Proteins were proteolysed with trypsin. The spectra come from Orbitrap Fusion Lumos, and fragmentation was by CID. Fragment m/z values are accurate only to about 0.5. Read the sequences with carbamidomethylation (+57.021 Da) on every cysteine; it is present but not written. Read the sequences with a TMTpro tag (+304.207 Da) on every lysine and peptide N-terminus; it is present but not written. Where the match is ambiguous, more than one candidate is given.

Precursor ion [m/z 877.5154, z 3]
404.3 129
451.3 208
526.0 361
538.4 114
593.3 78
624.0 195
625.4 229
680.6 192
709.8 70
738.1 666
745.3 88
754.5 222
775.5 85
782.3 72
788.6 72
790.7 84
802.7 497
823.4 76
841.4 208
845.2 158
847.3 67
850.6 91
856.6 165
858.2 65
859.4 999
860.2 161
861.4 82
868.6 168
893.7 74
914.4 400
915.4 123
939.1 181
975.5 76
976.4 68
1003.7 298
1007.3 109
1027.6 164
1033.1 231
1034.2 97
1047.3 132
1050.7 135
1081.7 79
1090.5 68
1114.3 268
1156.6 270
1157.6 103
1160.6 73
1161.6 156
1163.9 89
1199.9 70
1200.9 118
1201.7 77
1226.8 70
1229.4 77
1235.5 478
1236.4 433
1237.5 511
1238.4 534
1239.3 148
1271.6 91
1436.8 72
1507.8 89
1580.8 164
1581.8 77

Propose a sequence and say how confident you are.
VTLKPVLDEICESSK (0.99)

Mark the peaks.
{"404.3": "b1", "451.3": "y1", "526.0": "b4^2+", "538.4": "y2", "624.0": "b6^2+", "625.4": "y3", "680.6": "b7^2+", "738.1": "b8^2+", "754.5": "y4", "802.7": "b9^2+", "859.4": "b10^2+", "914.4": "y5", "915.4": "y5 13C", "939.1": "b11^2+", "1003.7": "b12^2+", "1007.3": "y12^2+", "1027.6": "y6", "1047.3": "b13^2+", "1050.7": "b4", "1081.7": "b14-18^2+", "1114.3": "y14^2+", "1156.6": "y7", "1157.6": "y7 13C", "1271.6": "y8", "1580.8": "y11", "1581.8": "y11 13C"}

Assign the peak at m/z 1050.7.
You are looking at b4 at m/z 1050.7, which corresponds to the first 4 residues (VTLK), charge 1+.

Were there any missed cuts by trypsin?
The peptide contains none.

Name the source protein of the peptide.
Ras GTPase-activating protein 2 (Rasa2, Q63713), residues 419 to 433.

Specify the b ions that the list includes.
b1, b4, b6, b7, b8, b9, b10, b11, b12 and b13.